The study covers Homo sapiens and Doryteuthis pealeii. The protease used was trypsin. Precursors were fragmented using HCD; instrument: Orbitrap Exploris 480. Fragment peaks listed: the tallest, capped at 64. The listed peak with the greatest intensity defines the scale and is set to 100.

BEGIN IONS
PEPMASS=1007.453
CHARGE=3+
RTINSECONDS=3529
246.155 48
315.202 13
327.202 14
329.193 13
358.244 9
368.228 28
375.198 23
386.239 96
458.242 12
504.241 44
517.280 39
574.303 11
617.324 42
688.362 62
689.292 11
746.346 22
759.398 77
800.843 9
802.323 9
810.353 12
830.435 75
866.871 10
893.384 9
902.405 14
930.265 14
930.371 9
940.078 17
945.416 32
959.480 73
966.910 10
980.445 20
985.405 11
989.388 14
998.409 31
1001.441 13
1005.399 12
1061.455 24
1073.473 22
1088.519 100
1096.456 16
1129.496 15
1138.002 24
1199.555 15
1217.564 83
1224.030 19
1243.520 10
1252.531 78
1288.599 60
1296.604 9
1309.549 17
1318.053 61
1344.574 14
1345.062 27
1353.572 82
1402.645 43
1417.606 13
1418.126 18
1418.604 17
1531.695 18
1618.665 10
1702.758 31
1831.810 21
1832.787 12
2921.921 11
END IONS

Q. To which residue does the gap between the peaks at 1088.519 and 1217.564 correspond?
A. Measured gap 129.045 versus residue mass 129.043: a match to glutamate (E).

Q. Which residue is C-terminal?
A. Arginine (R).

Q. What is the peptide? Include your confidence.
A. SVKAMGGDEGEKEGNENAEEEAAAIEEAR
Match probability: 99%

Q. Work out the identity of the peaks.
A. 246.16 is y2, 315.20 is b3, 327.20 is int. AAAI, 358.24 is a4, 368.23 is b4-18, 375.20 is y3, 386.24 is b4, 504.24 is y4, 517.28 is b5, 574.30 is b6, 617.32 is y5, 688.36 is y6, 746.35 is b8, 759.40 is y7, 800.84 is b16-18^2+, 830.44 is y8, 866.87 is b17^2+, 893.38 is b18-18^2+, 945.42 is y27^3+, 959.48 is y9, 966.91 is b19^2+, 980.45 is y18^2+, 1001.44 is prec-18^3+, 1061.46 is b11, 1073.47 is y20^2+, 1088.52 is y10, 1129.50 is y21-17^2+, 1138.00 is y21^2+, 1199.56 is y11-18, 1217.56 is y11, 1224.03 is y23^2+, 1243.52 is y24-18^2+, 1252.53 is y24^2+, 1288.60 is y12, 1309.55 is y25-17^2+, 1318.05 is y25^2+, 1344.57 is y26-18^2+, 1345.06 is y26-17^2+, 1353.57 is y26^2+, 1402.65 is y13, 1417.61 is y27^2+, 1531.70 is y14, 1702.76 is y16, 1831.81 is y17